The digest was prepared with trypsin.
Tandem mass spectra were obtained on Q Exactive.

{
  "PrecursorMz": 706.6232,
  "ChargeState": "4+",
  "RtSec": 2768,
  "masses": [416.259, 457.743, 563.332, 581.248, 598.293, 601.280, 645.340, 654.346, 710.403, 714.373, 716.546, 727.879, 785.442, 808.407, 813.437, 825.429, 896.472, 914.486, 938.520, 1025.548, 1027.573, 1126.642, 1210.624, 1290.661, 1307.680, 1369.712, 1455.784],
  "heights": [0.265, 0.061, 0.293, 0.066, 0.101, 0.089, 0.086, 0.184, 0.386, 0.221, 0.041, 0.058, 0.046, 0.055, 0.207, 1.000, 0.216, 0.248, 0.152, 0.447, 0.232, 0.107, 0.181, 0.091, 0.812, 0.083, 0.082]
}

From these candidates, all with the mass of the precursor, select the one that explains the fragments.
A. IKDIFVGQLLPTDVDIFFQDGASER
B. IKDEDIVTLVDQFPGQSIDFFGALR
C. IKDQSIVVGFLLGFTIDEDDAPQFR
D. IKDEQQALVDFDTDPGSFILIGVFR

Select B (IKDEDIVTLVDQFPGQSIDFFGALR). The b and y ions that match come to 0 for A, 18 for B, 0 for C and 1 for D.

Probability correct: 0.99
Peak labels: y4 416.26 | b8^2 457.74 | y5 563.33 | b5 601.28 | y12-18^2 645.34 | y12^2 654.35 | y6 710.40 | b6 714.37 | y13^2 727.88 | a7 785.44 | y7-17 808.41 | b7 813.44 | y7 825.43 | b8-18 896.47 | b8 914.49 | y8 938.52 | y9 1025.55 | b9 1027.57 | b10 1126.64 | y11 1210.62 | y12-17 1290.66 | y12 1307.68 | b12 1369.71